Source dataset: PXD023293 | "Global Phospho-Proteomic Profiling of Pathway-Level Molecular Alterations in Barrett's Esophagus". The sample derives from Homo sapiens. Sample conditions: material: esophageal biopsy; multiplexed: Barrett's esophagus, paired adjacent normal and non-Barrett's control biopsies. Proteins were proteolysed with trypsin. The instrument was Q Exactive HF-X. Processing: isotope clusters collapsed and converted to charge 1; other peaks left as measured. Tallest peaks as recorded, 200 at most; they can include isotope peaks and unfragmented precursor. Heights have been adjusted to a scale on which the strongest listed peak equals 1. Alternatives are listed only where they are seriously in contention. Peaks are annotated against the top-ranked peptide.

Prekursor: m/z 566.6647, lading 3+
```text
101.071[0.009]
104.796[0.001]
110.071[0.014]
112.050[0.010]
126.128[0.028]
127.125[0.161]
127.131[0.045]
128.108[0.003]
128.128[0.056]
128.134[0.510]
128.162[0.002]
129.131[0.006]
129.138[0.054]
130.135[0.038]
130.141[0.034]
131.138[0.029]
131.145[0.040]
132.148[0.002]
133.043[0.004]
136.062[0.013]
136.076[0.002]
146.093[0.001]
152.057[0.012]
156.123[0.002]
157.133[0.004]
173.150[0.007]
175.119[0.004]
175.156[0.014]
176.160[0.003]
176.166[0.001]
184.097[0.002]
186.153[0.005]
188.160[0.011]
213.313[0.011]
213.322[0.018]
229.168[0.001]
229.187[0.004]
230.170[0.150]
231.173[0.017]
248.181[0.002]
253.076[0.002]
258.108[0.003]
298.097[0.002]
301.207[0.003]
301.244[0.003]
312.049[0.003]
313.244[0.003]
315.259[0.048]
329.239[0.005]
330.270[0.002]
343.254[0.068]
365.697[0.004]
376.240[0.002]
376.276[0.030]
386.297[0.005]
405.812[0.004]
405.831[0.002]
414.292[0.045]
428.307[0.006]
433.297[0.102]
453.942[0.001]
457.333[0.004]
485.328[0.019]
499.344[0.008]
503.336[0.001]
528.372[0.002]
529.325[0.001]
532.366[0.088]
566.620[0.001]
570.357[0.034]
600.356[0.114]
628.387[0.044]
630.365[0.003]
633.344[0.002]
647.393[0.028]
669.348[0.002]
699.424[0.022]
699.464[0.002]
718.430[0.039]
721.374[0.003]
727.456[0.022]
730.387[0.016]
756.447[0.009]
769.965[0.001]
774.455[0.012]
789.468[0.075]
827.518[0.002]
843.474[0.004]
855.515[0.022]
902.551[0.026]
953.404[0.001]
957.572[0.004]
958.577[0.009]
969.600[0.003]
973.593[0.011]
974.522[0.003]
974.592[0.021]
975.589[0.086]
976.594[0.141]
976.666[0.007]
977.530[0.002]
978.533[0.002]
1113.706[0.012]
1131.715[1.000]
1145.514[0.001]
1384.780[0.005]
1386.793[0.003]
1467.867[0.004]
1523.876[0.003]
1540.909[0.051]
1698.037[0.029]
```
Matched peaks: 128.134 is tag reporter, 127.125 is tag reporter, 230.170 is tag ion, 433.297 is y(2), 128.128 is tag reporter, 129.138 is tag reporter, 127.131 is tag reporter, 628.387 is b(4), 131.145 is tag reporter, 130.135 is tag reporter, 570.357 is y(3), 130.141 is tag reporter, 376.276 is y(1), 131.138 is tag reporter, 126.128 is tag reporter, 727.456 is b(5), 855.515 is b(6), 231.173 is tag ion M+1, 730.387 is y(4), 110.071 is immonium H, 101.071 is immonium Q, 499.344 is b(3), 129.131 is tag reporter, 428.307 is b(2), 329.239 is b(1), 133.043 is immonium C(cam), 365.697 is y(4)^2+, 843.474 is y(5), 301.244 is a(1), 132.148 is tag reporter M+1, 633.344 is b(9)^2+, 699.464 is a(5), 827.518 is a(6)
Candidate: [TMT6plex]-VVAEVQIC[Carbamidomethyl]HGK[TMT6plex]
Posterior probability: 90%
Alternative assignments: none
Theoretical neutral mass: 1696.9700 Da | Error: +1.3 ppm | Matched intensity: 41% | Cleavages seen: 10 of 10 | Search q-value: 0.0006 | Source protein: IgGFc-binding protein (FCGBP, Q9Y6R7) | Protein's organism: Homo sapiens | Stretches of unproven order: none